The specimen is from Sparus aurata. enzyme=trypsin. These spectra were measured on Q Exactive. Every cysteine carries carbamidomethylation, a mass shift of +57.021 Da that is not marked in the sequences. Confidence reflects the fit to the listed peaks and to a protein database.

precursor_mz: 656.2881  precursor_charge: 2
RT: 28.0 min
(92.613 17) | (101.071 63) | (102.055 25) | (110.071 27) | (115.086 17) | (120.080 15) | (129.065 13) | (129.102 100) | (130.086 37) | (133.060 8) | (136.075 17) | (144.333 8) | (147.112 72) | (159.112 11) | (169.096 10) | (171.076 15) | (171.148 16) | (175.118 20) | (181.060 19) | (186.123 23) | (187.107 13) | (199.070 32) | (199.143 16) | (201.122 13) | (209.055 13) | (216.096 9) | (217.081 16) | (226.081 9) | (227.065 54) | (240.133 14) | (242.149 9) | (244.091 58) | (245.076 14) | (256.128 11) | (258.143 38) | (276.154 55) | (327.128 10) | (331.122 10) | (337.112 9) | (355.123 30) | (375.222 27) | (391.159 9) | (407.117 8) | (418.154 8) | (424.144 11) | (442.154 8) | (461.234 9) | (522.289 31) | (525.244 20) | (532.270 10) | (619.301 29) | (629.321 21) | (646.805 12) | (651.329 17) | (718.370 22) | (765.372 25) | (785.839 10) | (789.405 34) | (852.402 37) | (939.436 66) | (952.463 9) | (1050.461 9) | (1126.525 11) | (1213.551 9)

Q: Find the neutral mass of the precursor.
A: 1310.562 Da. Working: subtract the proton mass 1.00728 from the m/z, then multiply by 2.

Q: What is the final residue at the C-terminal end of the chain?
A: Lysine (K).

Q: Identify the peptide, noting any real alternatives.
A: EDQSSNEFVEK
How sure: very high

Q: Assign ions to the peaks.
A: [(147.112, "y_1"), (276.154, "y_2"), (375.222, "y_3"), (522.289, "y_4"), (651.329, "y_5"), (765.372, "y_6"), (852.402, "y_7"), (939.436, "y_8"), (245.076, "b_2"), (129.102, "y_1-H2O"), (130.086, "y_1-NH3"), (258.143, "y_2-H2O"), (1050.461, "y_9-NH3"), (525.244, "y_9-H2O++"), (227.065, "b_2-H2O"), (355.123, "b_3-H2O"), (442.154, "b_4-H2O"), (102.055, "a_1"), (217.081, "a_2"), (216.096, "internal-QS"), (244.091, "internal-DQ"), (331.122, "internal-DQS"), (391.159, "internal-NEF"), (418.154, "internal-DQSS"), (101.071, "immonium Q"), (120.080, "immonium F")]

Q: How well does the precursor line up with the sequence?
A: Calc. m/z 656.2886, error -0.8 ppm.